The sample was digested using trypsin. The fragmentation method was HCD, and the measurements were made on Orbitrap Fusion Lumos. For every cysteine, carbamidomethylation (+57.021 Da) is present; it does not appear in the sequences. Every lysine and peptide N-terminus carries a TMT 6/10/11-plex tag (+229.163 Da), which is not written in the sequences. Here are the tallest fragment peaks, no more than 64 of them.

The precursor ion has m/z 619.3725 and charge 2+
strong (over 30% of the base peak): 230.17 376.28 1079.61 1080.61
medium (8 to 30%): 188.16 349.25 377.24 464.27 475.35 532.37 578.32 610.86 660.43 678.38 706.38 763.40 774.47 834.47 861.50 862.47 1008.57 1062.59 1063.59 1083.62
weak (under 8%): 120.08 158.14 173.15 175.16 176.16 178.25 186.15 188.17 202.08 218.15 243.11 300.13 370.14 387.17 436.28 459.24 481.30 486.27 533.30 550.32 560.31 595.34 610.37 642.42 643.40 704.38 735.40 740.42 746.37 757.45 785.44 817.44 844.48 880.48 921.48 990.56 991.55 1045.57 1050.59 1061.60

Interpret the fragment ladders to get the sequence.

For the precursor at m/z 619.3725 in charge state 2+, the neutral mass is 1236.730 Da.

Reading the y ions from the C-terminus, with water plus a proton (19.018) as the start:
y1 376.28: +357.26 = K(+229.16)
y2 475.35: +99.07 = V
y3 532.37: +57.02 = G
y4 660.43: +128.06 = Q
y5 774.47: +114.04 = N
y6 861.50: +87.03 = S
How far from the last y ion to MH+? 376.24 = F with the terminal +229.16

b series, N-terminal residue first, counted from a proton (1.007):
b1 377.24: +376.23 = F with the terminal +229.16
b2 464.27: +87.03 = S
b3 578.32: +114.05 = N
b4 706.38: +128.06 = Q
b5 763.40: +57.02 = G
b6 862.47: +99.07 = V
The last b ion falls 357.26 short of MH+ minus water, which corresponds to K(+229.16)

Spectrum assigned to FSNQGVK (calc. 1236.723 Da).

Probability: 99%
Peaks accounted for: 376.28 y1 +K, 475.35 y2 +V, 532.37 y3 +G, 660.43 y4 +Q, 774.47 y5 +N, 861.50 y6 +S, 377.24 b1 +F, 464.27 b2 +S, 578.32 b3 +N, 706.38 b4 +Q, 763.40 b5 +G, 862.47 b6 +V, 642.42 y4-H2O, 643.40 y4-NH3, 757.45 y5-NH3, 844.48 y6-NH3, 560.31 b3-H2O, 746.37 b5-NH3, 349.25 a1, 436.28 a2, 550.32 a3, 678.38 a4, 735.40 a5, 834.47 a6, 610.37 p-H2O++, 610.86 p-NH3++, 202.08 internal-SN, 243.11 internal-NQ, 300.13 internal-NQG, 387.17 internal-SNQG, 120.08 imm F, 230.17 intact tag